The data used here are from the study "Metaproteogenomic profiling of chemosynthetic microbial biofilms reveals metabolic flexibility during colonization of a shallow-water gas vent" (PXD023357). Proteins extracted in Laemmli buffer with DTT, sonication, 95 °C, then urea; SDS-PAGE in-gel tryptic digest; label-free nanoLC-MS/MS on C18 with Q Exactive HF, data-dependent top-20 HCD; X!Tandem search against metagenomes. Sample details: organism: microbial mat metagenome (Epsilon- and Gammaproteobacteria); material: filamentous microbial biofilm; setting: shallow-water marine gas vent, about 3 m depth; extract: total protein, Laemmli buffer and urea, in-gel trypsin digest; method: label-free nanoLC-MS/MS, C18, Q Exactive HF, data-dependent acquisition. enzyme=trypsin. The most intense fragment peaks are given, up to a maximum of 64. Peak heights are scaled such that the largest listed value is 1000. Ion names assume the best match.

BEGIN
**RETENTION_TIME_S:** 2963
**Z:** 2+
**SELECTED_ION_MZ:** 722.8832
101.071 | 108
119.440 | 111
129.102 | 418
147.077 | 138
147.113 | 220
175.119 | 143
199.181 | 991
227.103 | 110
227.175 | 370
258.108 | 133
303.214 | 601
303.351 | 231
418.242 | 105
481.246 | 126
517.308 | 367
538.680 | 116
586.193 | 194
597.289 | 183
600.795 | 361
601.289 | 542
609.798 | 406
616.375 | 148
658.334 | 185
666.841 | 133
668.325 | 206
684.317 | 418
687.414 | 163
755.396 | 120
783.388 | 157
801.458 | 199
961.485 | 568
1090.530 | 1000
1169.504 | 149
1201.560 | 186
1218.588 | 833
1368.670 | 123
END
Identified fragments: 147.113: y1 +K; 303.214: y2 +R; 418.242: y3 +D; 517.308: y4 +V; 616.375: y5 +V; 687.414: y6 +A; 801.458: y7 +N; 961.485: y8 +C(cam); 481.246: y8 2+; 1090.530: y9 +E; 1218.588: y10 +Q; 609.798: y10 2+; 227.175: b2 +II; 129.102: y1-H2O; 1201.560: y10-NH3; 600.795: y10-H2O 2+; 601.289: y10-NH3 2+; 199.181: a2; 258.108: int QE; 101.071: imm(Q)
Putative peptide: IIQEC(cam)NAVVDRK
Posterior probability: 99%
Runners-up: none
Formula: C60H105N19O20S
Calculated mass: 1443.7504 Da
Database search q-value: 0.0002